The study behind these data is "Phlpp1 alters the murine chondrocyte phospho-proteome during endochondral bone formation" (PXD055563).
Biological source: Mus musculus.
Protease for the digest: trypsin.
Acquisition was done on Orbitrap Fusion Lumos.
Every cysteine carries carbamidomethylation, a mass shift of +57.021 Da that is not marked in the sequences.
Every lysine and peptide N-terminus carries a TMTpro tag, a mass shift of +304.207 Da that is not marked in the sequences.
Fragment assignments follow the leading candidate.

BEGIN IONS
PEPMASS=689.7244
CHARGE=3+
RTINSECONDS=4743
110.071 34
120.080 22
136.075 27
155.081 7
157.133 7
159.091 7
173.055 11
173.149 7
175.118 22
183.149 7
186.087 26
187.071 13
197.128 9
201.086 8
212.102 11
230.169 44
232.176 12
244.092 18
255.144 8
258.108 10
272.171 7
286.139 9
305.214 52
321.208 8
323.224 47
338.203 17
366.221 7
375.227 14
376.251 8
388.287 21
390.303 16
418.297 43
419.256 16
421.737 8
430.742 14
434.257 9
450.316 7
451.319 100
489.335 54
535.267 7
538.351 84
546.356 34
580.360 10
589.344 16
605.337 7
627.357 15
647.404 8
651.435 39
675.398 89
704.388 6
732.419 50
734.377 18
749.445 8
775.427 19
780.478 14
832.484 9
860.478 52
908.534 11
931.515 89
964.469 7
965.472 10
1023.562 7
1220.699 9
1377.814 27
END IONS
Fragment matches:
* 451.319 = y1 +K
* 538.351 = y2 +S
* 651.435 = y3 +L
* 780.478 = y4 +E
* 908.534 = y6 +GA
* 1023.562 = y7 +D
* 418.297 = b1 +L
* 489.335 = b2 +A
* 546.356 = b3 +G
* 675.398 = b4 +E
* 732.419 = b5 +G
* 860.478 = b6 +Q
* 931.515 = b7 +A
* 390.303 = a1
* 647.404 = a4
* 832.484 = a6
* 173.055 = internal DG
* 186.087 = internal GQ
* 187.071 = internal GE
* 201.086 = internal AE
* 244.092 = internal GEG
* 258.108 = internal AGE
* 286.139 = internal IDG
* 305.214 = whole tag
Leading candidate: LAGEGQAIDGAELSK
Confidence in the match: 99%
Molecular formula: C77[13C]14H153N19[15N]4O30
Precursor mass error: +0.4 ppm
Explained intensity: 60%
Bond coverage: 13 of 14
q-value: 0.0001
From protein: WD repeat-containing protein 37 (Wdr37, Q8CBE3)
Protein positions: 90-104
Measured neutral mass: 2066.151 Da
Stretches of unproven order: G10-A11